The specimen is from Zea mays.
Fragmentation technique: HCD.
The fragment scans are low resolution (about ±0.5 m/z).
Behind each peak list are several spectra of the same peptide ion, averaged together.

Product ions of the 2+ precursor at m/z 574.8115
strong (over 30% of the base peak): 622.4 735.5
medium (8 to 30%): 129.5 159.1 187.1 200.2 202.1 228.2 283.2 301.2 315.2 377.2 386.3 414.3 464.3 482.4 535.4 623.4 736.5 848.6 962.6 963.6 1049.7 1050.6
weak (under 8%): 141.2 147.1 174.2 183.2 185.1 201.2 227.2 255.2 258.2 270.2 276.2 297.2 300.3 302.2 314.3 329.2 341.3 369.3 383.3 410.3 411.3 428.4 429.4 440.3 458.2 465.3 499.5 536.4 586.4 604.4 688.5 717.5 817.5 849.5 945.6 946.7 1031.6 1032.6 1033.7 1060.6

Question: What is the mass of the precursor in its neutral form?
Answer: The m/z less the proton mass (1.00728), all multiplied by 2, is 1147.608 Da.

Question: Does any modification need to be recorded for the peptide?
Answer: No.

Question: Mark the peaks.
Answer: 147.1 is y1 +K, 276.2 is y2 +E, 377.2 is y3 +T, 464.3 is y4 +S, 535.4 is y5 +A, 622.4 is y6 +S, 735.5 is y7 +L, 848.6 is y8 +L, 962.6 is y9 +N, 1049.7 is y10 +S, 187.1 is b2 +VS, 301.2 is b3 +N, 414.3 is b4 +L, 258.2 is y2-H2O, 604.4 is y6-H2O, 717.5 is y7-H2O, 945.6 is y9-NH3, 1031.6 is y10-H2O, 1032.6 is y10-NH3, 283.2 is b3-H2O, 159.1 is a2, 386.3 is a4, 465.3 is y4 M+1, 536.4 is y5 M+1, 623.4 is y6 M+1, 736.5 is y7 M+1, 849.5 is y8 M+1, 946.7 is y9-NH3 M+1, 963.6 is y9 M+1, 1033.7 is y10-NH3 M+1, 1050.6 is y10 M+1

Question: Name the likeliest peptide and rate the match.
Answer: VSNLLSASTEK (firm, 99%)

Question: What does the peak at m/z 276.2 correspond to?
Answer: You are looking at y2 at m/z 276.2, which corresponds to the last 2 residues (EK), charge 1+.

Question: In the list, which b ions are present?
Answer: b2, b3 and b4.